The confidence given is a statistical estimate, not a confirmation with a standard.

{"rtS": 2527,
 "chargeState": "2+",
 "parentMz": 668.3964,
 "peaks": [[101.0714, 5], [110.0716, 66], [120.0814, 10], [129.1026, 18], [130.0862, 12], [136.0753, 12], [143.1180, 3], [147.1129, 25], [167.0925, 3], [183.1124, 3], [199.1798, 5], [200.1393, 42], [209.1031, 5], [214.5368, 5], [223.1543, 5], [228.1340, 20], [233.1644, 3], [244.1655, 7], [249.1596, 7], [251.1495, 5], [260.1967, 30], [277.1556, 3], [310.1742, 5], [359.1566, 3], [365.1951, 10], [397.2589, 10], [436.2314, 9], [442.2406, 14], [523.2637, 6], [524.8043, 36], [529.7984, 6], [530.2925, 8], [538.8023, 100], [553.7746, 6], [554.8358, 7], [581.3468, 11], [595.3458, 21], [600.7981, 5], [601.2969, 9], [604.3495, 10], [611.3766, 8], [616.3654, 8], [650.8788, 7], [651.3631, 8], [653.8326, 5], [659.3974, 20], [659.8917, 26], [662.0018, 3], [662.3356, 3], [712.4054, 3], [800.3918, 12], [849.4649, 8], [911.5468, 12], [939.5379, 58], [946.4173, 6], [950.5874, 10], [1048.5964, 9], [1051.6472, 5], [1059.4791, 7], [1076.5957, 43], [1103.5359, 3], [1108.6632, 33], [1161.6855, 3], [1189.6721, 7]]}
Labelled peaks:
immonium H: 110.0716
y1-H2O: 129.1026
y1-NH3: 130.0862
y1: 147.1129
a2: 200.1393
internal-HI-CO: 223.1543
b2: 228.1340
internal-HI: 251.1495
y2: 260.1967
internal-AGVH: 365.1951
y3: 397.2589
b11-H2O^2: 529.7984
b11-NH3^2: 530.2925
b11^2: 538.8023
y11^2: 554.8358
b12^2: 595.3458
y12^2: 611.3766
parent-H2O^2: 659.3974
parent-NH3^2: 659.8917
b7: 712.4054
a10: 911.5468
b10: 939.5379
y9: 950.5874
a11: 1048.5964
y10: 1051.6472
b11: 1076.5957
y11: 1108.6632
a12: 1161.6855
b12: 1189.6721
Sequence: NLGTGLRAGVHIK
P(correct): 0.99
Chemical formula: C58H102N20O16 | Calculated monoisotopic mass: 1334.7783 Da | Cleavages seen: 8 of 12 | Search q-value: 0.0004 | Peptide ends: one end was not made by the enzyme | Residues the ladder does not order: G5-R7, A8-V10

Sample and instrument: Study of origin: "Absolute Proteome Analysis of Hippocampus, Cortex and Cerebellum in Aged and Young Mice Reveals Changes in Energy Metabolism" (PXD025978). Sample origin: Mus musculus. Recorded for this sample: strain: C57BL/10J; extract: SDS lysate, MED FASP LysC and trypsin digest. The sample was digested using trypsin. For these measurements the instrument was Q Exactive HF and fragmentation was done by HCD.